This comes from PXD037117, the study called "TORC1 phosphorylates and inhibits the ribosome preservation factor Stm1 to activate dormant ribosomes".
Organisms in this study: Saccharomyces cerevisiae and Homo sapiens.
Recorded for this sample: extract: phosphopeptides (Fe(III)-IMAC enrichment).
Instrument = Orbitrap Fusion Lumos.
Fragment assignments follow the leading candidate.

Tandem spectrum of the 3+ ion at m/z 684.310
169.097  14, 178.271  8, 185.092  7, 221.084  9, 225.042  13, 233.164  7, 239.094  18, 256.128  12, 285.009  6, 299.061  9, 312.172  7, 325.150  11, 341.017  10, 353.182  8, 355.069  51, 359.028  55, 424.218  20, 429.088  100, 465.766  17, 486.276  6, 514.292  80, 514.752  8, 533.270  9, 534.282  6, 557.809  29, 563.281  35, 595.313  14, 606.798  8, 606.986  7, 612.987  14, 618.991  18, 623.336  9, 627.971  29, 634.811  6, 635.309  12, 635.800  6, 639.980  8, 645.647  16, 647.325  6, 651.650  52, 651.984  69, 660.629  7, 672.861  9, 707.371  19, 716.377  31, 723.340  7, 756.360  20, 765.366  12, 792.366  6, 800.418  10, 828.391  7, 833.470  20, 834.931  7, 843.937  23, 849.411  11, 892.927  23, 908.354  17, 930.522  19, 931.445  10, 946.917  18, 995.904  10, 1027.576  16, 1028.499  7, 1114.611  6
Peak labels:
169.097 b2
185.092 internal PS
256.128 b3
312.172 y5-H3PO4^2+
325.150 b4-H3PO4
424.218 b5-H3PO4
465.766 y8-H3PO4^2+
486.276 y4-H3PO4
514.292 y9-H3PO4^2+
514.752 y8^2+
557.809 y10-H3PO4^2+
563.281 y9^2+
606.798 y10^2+
623.336 y5-H3PO4
647.325 y11-H2O^2+
651.650 p-H3PO4^3+
651.984 p-H3PO4^3+ M+1
660.629 y17^3+
672.861 y12-H3PO4^2+
716.377 y13-H3PO4^2+
756.360 y13-H2O^2+
765.366 y13^2+
828.391 b9-H3PO4
833.470 y7-H3PO4
849.411 y15-H3PO4^2+
892.927 y16-H3PO4^2+
908.354 b9-H2O
930.522 y8-H3PO4
931.445 y7
1027.576 y9-H3PO4
1028.499 y8
1114.611 y10-H3PO4
Leading candidate: APSS[+79.9663]VSMVSPPPLHKNS[+79.9663]R
Probability: 85%
Could also be: APSSVS[+79.9663]MVSPPPLHKNS[+79.9663]R (10%); APS[+79.9663]SVSMVSPPPLHKNS[+79.9663]R (5%)
The doubt is over which residue is modified.
PTMs: phosphorylation on S4 and phosphorylation on S17 | Elemental formula: C81H137N25O31P2S | Monoisotopic mass: 2049.9108 Da | Neutral mass: 2049.908 Da | Order taken from the database: S4-V5, S6-V8, P12-R18